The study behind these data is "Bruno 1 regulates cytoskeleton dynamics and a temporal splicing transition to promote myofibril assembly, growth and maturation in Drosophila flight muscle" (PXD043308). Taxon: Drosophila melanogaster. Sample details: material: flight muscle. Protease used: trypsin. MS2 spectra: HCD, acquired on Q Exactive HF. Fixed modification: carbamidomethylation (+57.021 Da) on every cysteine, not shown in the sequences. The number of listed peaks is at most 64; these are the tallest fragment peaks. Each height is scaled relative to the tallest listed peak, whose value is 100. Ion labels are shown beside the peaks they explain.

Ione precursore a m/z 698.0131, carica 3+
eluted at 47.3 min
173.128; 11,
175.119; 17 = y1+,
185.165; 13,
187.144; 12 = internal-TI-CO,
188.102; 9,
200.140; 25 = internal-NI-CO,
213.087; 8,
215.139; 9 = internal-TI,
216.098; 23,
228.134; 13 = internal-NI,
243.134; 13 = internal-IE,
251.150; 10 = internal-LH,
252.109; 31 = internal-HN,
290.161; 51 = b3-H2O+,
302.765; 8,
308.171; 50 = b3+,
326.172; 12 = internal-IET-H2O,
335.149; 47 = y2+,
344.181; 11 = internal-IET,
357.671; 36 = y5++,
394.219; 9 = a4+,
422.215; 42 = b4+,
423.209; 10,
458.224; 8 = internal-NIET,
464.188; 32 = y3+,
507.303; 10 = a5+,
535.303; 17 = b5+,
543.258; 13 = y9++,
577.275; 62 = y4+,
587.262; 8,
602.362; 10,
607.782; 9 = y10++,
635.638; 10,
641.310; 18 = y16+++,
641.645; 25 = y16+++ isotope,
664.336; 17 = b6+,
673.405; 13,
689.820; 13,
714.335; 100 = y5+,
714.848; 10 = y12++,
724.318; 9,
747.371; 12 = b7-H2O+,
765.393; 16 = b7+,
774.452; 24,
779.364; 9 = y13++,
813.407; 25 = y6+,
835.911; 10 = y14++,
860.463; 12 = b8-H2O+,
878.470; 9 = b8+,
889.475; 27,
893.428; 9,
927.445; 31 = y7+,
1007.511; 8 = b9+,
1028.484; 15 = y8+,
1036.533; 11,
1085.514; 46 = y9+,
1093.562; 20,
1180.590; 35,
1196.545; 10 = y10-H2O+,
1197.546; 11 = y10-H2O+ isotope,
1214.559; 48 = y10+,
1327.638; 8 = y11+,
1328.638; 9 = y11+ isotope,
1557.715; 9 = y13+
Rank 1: GLHNIETIEGTNVHLECR
Probability correct: 99%
Mods: only the fixed ones
Mass error: +0.4 ppm
Explained intensity: 79%
Cleavages seen: 16 of 17
Protein's organism: Drosophila melanogaster
Order not shown by the fragments: G1-L2
Probable second peptide in the scan: NTSGFDTATINVR, 2+, precursor 698.35. Ions: b2+ 216.10, y5+ 602.36, y8+ 889.48, y9+ 1036.53, y10+ 1093.56, y11+ 1180.59